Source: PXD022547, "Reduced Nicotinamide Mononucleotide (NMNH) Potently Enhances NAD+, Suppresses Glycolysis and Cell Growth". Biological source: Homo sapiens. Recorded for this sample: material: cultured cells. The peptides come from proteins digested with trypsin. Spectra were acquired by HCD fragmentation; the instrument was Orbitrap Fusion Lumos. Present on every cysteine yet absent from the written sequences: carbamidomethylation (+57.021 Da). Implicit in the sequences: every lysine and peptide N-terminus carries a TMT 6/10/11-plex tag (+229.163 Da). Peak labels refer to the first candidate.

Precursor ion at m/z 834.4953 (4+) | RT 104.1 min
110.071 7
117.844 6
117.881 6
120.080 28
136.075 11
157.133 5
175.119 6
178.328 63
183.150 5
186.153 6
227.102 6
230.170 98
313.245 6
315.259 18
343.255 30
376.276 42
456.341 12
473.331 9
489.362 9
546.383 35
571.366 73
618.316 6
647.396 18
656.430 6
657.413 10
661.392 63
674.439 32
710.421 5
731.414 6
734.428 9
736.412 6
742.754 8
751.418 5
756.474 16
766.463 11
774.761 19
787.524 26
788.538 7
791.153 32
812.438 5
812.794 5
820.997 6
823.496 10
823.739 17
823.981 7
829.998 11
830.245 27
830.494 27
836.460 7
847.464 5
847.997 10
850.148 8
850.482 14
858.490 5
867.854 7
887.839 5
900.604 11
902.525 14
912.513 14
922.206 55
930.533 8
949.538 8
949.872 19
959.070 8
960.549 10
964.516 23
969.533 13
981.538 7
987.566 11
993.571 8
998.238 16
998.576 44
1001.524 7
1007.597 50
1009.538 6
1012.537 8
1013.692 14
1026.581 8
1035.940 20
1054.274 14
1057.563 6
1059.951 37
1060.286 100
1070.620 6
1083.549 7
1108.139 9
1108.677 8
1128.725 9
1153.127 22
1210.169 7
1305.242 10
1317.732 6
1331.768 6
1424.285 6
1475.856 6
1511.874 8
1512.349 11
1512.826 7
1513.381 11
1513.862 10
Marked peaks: y1 376.276 | y2 489.362 | y3 546.383 | y4 674.439 | y5 787.524 | y6 900.604 | y7 1013.692 | y8 1128.725 | y11^2 756.474 | y12^2 820.997 | y13^2 902.525 | y14^2 959.070 | y15^2 1007.597 | y16^3 791.153 | y18^3 867.854 | y19^3 922.206 | y20^3 960.549 | y21^3 998.238 | b1 343.255 | b2 456.341 | b3 571.366 | b4 734.428 | b6 964.516 | b7^2 661.392 | b9^2 766.463 | b10^2 847.997 | b11^2 912.513 | b12^2 969.533 | b14^3 736.412 | b15^3 774.761 | b17^3 850.148 | b18^3 887.839 | b19^3 930.533 | b20^3 949.538 | y4-H2O 656.430 | y4-NH3 657.413 | b15-NH3^2 1153.127 | a1 315.259 | precursor-H2O^4 829.998 | precursor-NH3^4 830.245 | internal YTEK 751.418 | immonium Y 136.075 | intact tag 230.170 | precursor-NH3^4+i 830.494 | b17^3+i 850.482 | b20^3+i 949.872 | y21^3+i 998.576
Top candidate: LLDYTEKPLYENLRDILLQGLK, secure, 99%
PTMs: only the fixed ones | Formula: C146[13C]12H259N32[15N]3O42 | Theoretical neutral mass: 3333.9520 Da | Bond coverage: 19 of 21 | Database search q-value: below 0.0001 | From protein: Serine/threonine-protein kinase VRK1 (VRK1, Q99986) | Species: Homo sapiens | Stretches of unproven order: T5-E6, L13-R14